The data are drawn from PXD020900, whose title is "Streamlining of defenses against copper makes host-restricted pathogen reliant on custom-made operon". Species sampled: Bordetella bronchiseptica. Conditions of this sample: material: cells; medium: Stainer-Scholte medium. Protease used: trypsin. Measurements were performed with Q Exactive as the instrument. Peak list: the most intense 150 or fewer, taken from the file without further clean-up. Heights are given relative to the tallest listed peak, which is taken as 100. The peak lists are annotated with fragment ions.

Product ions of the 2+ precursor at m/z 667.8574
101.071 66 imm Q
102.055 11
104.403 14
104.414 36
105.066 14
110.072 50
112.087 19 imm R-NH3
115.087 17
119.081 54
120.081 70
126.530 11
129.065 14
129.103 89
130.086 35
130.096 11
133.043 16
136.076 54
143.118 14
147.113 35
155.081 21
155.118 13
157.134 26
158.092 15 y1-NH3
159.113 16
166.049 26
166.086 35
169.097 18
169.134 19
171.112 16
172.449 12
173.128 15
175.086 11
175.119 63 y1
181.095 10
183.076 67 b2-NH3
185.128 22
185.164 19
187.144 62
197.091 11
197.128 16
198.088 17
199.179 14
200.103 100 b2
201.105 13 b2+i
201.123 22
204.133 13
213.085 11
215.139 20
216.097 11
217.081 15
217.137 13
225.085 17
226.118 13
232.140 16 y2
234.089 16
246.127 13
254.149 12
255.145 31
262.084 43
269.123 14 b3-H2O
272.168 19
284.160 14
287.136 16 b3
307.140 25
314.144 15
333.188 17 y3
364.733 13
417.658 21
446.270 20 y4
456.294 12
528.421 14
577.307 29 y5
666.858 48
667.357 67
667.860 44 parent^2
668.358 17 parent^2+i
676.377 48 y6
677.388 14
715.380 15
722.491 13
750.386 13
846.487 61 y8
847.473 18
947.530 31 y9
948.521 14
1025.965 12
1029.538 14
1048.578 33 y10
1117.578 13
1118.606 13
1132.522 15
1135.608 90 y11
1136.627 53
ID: AQSTTGIVMLTGR
Assignment confidence: near certain
Formula: C55H99N17O19S
Cleavages seen: 10 of 12
From protein: Transcriptional regulatory protein, C-terminal domain protein (L490_1912, A0ABR4RCT6)
Position in protein: 92-104
Precursor neutral mass: 1333.700 Da